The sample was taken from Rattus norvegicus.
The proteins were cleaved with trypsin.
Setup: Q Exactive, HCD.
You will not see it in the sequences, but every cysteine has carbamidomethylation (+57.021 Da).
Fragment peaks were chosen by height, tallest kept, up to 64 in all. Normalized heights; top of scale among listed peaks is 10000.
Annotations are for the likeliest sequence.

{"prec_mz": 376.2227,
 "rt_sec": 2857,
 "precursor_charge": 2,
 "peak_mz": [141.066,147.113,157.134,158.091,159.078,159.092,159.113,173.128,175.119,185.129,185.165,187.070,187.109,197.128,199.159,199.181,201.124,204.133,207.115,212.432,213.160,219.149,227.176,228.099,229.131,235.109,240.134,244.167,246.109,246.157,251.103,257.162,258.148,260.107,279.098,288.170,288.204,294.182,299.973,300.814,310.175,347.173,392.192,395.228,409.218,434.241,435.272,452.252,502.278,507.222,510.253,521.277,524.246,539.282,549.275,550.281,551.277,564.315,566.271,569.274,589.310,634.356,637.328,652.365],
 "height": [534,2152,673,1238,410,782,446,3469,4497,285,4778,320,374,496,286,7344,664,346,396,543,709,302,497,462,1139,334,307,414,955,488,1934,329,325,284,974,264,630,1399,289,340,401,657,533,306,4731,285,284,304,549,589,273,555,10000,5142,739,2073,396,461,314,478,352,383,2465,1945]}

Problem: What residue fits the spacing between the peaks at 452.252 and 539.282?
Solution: The spacing of 87.030 matches serine (S), whose residue mass is 87.032.

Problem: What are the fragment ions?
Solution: 147.113 y1, 185.165 a2, 213.160 b2, 228.099 int(SGT-H2O), 246.109 int(SGT), 294.182 y2, 395.228 y3, 434.241 y4-H2O, 452.252 y4, 521.277 y5-H2O, 539.282 y5, 634.356 y6-H2O, 652.365 y6

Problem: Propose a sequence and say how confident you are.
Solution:
#1 VLSGTFK: 0.99

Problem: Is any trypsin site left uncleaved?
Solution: Zero missed sites.

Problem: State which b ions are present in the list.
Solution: b2.